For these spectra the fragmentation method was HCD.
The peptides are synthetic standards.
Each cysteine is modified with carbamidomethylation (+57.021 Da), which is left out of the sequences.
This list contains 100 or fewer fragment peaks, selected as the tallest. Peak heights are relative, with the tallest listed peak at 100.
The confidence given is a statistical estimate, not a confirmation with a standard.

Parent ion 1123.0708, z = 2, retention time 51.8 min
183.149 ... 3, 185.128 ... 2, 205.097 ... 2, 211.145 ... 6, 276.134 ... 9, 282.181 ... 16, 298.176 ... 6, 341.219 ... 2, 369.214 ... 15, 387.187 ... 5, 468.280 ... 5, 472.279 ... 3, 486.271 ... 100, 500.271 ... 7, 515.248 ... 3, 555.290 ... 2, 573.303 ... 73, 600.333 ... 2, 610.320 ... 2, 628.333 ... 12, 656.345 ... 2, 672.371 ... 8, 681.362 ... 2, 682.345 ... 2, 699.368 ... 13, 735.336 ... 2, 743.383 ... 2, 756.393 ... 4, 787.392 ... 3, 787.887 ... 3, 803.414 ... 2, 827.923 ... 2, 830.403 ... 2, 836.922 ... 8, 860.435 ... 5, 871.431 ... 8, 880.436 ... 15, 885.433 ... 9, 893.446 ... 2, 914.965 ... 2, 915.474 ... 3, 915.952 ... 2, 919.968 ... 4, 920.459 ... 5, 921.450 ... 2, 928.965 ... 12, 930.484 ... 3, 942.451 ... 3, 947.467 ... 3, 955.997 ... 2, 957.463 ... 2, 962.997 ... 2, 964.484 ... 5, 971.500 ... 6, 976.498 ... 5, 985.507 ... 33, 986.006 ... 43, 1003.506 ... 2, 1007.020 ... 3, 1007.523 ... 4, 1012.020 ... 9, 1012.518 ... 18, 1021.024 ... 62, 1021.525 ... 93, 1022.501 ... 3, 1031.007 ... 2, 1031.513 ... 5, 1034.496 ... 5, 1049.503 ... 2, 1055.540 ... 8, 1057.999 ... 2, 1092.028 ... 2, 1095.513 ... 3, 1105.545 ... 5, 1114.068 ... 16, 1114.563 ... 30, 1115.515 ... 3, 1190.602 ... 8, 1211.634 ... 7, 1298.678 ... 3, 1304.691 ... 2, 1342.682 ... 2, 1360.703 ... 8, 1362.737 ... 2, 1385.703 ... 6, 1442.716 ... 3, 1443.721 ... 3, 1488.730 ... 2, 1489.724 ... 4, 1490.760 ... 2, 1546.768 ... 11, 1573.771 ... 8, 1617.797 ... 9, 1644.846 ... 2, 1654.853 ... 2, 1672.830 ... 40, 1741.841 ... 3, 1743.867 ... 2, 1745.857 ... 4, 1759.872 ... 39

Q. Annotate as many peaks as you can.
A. {"y1 +W": 205.10, "y2 +A": 276.13, "y4 +PL": 486.27, "y5 +S": 573.30, "y6 +V": 672.37, "y7 +M": 803.41, "y8 +G": 860.44, "y9 +S": 947.47, "y10 +S": 1034.50, "y11 +R": 1190.60, "y13 +GL": 1360.70, "y15 +GE": 1546.77, "y16 +A": 1617.80, "y17 +Q": 1745.86, "y20^2 +SDL": 1031.01, "b2 +AL": 185.13, "b4 +SD": 387.19, "b5 +L": 500.27, "b6 +Q": 628.33, "b7 +A": 699.37, "b8 +G": 756.39, "b9 +E": 885.43, "b10 +G": 942.45, "b11 +L": 1055.54, "b12 +R": 1211.63, "b13 +S": 1298.68, "b14 +S": 1385.70, "b15 +G": 1442.72, "b16 +M": 1573.77, "b16^2": 787.39, "b17 +V": 1672.83, "b17^2": 836.92, "b18 +S": 1759.87, "b18^2": 880.44, "b19^2 +P": 928.97, "b20^2 +L": 985.51, "b21^2 +A": 1021.02, "y5-18": 555.29, "y13-18": 1342.68, "y20-17^2": 1022.50, "b6-18": 610.32, "b7-18": 681.36, "b7-17": 682.35, "b17-18^2": 827.92, "b18-18": 1741.84, "b18-18^2": 871.43, "b19-18^2": 919.97, "b19-17^2": 920.46, "b20-18^2": 976.50, "b21-18^2": 1012.02, "b21-17^2": 1012.52, "a5": 472.28, "a6": 600.33, "a17": 1644.85, "parent-18^2": 1114.07, "parent-17^2": 1114.56, "int. PL-28": 183.15, "int. PL": 211.15, "int. PLA": 282.18, "int. SPL": 298.18, "int. SPLA": 369.21, "b16^2 iso1": 787.89, "b20^2 iso1": 986.01, "b21^2 iso1": 1021.53, "b15 iso1": 1443.72}

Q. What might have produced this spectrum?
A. ALSDLQAGEGLRSSGMVSPLAW, probability 0.99

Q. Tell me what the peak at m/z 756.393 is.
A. The peak at m/z 756.393 is b8: the first 8 residues (ALSDLQAG), charge 1+.

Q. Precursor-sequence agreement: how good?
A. From the calculated m/z, 1123.0677, an error of +2.8 ppm follows.